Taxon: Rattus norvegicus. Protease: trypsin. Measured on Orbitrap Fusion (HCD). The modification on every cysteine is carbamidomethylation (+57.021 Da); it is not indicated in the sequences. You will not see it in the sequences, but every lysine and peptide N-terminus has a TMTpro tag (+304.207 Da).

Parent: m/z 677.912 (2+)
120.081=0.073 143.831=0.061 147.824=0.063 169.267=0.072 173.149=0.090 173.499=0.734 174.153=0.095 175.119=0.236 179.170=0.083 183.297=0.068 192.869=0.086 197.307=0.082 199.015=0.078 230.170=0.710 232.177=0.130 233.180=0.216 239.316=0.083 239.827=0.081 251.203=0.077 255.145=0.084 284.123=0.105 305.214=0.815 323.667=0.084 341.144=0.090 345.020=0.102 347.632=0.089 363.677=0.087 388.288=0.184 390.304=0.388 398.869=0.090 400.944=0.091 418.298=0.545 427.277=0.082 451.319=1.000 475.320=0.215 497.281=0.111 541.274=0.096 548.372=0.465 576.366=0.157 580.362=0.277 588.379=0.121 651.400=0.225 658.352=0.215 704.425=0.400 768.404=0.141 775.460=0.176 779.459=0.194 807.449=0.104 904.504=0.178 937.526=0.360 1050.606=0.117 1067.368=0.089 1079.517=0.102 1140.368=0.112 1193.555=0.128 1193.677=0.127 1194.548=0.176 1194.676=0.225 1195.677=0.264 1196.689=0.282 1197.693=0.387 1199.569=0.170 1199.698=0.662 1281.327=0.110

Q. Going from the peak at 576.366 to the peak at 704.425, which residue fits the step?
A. The peaks are 128.059 apart, matching glutamine (Q) with residue mass 128.059.

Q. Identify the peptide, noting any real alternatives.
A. LGTQAEK (0.99)

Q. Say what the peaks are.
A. 451.319 is y1; 305.214 is tag ion; 418.298 is b1; 548.372 is a3; 704.425 is b4; 390.304 is a1; 937.526 is y6; 580.362 is y2; 651.400 is y3; 475.320 is b2; 779.459 is y4; 904.504 is b6; 775.460 is b5; 576.366 is b3

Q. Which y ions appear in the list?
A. y1, y2, y3, y4 and y6.